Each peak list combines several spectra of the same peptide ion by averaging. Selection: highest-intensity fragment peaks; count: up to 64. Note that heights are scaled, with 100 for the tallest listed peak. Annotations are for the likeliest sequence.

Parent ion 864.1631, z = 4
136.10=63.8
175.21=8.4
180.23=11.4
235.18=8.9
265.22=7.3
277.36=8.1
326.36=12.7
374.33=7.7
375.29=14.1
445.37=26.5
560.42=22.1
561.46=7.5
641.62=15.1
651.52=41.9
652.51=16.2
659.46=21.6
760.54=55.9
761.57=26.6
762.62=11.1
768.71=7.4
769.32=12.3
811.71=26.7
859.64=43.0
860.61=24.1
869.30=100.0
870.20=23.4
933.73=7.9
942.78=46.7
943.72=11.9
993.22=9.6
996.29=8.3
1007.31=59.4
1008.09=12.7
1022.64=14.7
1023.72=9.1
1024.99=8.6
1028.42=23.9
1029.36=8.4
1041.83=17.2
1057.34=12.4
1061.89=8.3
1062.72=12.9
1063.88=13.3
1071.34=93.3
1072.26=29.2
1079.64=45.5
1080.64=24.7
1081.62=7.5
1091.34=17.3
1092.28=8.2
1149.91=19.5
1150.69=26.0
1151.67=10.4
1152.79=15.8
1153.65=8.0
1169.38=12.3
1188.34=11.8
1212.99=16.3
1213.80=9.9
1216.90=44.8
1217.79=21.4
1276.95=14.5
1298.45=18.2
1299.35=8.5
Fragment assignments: 175.21 -> y1 +R, 374.33 -> y4 +AAG, 445.37 -> y5 +A, 560.42 -> y6 +D, 659.46 -> y7 +V, 760.54 -> y8 +T, 1022.64 -> y10 +YV, 1079.64 -> y11 +G, 1150.69 -> y12 +A, 641.62 -> b11 2+, 869.30 -> b16 2+, 942.78 -> b17 2+ +F, 1007.31 -> b18 2+ +E, 1071.34 -> b19 2+ +Q, 1152.79 -> b20 2+ +Y, 768.71 -> b20 3+, 1188.34 -> b21 2+ +A, 1216.90 -> b22 2+ +G, 1298.45 -> b23 2+ +Y, 933.73 -> b17-H2O 2+, 811.71 -> b15 2+ or b22 3+, 859.64 -> y9 or y16 2+, 136.10 -> immonium Y, 561.46 -> y6 iso1, 761.57 -> y8 iso1, 1023.72 -> y10 iso1, 1080.64 -> y11 iso1, 1151.67 -> y12 iso1
Possible peptides: {"EDDRVDRLPGQPSGVDFEQYAGYVTVDAAAGR": "99%"}
Elemental formula: C148H225N43O53
Calculated mass: 3452.6233 Da
Matched intensity: 63%
Stretches of unproven order: E1-Q11, P12-D16, A29-G31

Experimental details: The biological source of the sample is Zea mays. Method used for fragmentation: HCD. Fragment m/z values are accurate only to about 0.5.